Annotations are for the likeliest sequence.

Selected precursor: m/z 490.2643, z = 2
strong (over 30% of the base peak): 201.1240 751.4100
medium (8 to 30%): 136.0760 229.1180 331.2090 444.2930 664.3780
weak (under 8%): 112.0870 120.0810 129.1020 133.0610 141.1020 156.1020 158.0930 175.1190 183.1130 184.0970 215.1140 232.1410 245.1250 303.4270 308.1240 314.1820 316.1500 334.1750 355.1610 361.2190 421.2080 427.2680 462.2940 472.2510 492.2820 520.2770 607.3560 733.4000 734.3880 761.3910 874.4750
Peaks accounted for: y1 = 175.1190; y2 = 232.1410; y3 = 331.2090; y4 = 444.2930; y5 = 607.3560; y6 = 664.3780; y7 = 751.4100; b2 = 229.1180; b3 = 316.1500; y1-NH3 = 158.0930; y2-NH3 = 215.1140; y3-NH3 = 314.1820; y4-NH3 = 427.2680; y7-H2O = 733.4000; y7-NH3 = 734.3880; b4-H2O = 355.1610; a2 = 201.1240; internal SGY = 308.1240; internal GYL = 334.1750; internal ISGY = 421.2080; Imm-R-NH3 = 112.0870; Imm-Y = 136.0760
Proposed peptide: DISGYLVGR
Confidence in the match: confident, 99%
Modifications: none | Formula: C43H70N12O14 | Calculated monoisotopic mass: 978.5134 Da | Backbone bonds with an ion: 7 of 8 | Observed mass: 978.514 Da

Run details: The proteins underwent trypsin digestion. Spectra were acquired on Q Exactive HF-X.